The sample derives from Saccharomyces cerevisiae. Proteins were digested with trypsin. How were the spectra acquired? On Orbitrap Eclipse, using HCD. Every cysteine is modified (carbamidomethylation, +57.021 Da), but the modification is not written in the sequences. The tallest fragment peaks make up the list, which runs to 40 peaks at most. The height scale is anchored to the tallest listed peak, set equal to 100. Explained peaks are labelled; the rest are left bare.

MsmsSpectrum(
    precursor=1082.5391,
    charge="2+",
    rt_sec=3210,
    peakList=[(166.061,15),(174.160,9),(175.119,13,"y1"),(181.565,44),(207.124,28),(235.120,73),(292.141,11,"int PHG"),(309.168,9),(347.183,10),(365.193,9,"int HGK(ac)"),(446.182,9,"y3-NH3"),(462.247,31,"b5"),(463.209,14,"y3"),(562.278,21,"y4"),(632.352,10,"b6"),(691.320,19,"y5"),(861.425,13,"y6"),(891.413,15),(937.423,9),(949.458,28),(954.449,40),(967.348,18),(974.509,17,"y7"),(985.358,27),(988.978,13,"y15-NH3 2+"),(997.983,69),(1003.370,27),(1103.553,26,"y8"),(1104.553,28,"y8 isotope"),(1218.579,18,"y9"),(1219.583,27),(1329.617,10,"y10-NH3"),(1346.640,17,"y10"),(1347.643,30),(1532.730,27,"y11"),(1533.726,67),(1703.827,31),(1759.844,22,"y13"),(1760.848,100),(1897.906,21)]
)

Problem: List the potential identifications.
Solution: AVPHGK(ac)WQDELK(ac)EVCQR (strong, 90%)

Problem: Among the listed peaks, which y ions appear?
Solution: y1, y3, y4, y5, y6, y7, y8, y9, y10, y11 and y13.

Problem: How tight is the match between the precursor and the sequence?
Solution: theoretical_mz=1082.5338; error=+4.9 ppm.

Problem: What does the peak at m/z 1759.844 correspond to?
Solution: For m/z 1759.844, the assignment is y13: the last 13 residues (GKWQDELKEVCQR), charge 1+.

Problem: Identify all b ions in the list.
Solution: b5 and b6.